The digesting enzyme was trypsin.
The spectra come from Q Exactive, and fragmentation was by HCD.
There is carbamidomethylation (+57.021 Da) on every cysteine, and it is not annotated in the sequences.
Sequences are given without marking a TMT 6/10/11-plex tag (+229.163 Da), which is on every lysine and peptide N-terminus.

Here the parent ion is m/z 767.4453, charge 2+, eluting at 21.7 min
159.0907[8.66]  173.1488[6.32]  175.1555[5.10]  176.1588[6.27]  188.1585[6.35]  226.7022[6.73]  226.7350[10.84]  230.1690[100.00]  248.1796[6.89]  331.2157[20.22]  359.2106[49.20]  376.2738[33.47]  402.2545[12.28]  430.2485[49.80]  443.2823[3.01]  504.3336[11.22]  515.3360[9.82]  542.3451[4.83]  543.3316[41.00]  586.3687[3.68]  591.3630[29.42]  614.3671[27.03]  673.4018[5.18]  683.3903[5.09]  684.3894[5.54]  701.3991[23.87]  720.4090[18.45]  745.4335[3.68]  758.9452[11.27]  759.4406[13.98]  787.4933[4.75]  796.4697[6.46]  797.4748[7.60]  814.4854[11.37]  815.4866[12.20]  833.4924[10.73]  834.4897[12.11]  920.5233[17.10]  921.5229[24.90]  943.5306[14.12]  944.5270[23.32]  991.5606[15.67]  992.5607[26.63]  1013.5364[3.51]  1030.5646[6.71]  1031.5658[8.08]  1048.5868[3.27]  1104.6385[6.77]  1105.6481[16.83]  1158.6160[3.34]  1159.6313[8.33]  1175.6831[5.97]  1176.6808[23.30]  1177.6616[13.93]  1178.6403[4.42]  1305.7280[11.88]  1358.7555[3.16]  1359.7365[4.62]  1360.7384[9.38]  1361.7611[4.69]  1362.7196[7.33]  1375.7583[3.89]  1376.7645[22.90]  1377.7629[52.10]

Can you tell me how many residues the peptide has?
Length: 10 residues.

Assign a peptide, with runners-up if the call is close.
EALASLESQK
Conf.: near certain, 99%
Next best: none

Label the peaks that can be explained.
tag ion = 230.1690, a1+ = 331.2157, b1+ = 359.2106, y1+ = 376.2738, a2+ = 402.2545, b2+ = 430.2485, y2+ = 504.3336, a3+ = 515.3360, b3+ = 543.3316, a4+ = 586.3687, y3+ = 591.3630, b4+ = 614.3671, a5+ = 673.4018, b5-H2O+ = 683.3903, b5+ = 701.3991, y4+ = 720.4090, prec-NH3++ = 758.9452, prec-NH3++ iso1 = 759.4406, b6-H2O+ = 796.4697, b6+ = 814.4854, y5-H2O+ = 815.4866, y5+ = 833.4924, y6+ = 920.5233, b7+ = 943.5306, y7+ = 991.5606, b8+ = 1030.5646, b8+ iso1 = 1031.5658, y8+ = 1104.6385, b9+ = 1158.6160, y9+ = 1175.6831

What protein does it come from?
AT4g32260/F10M6_100 (PDE334, Q42139), residues 185 to 194; number of other genes with the same peptide: 1.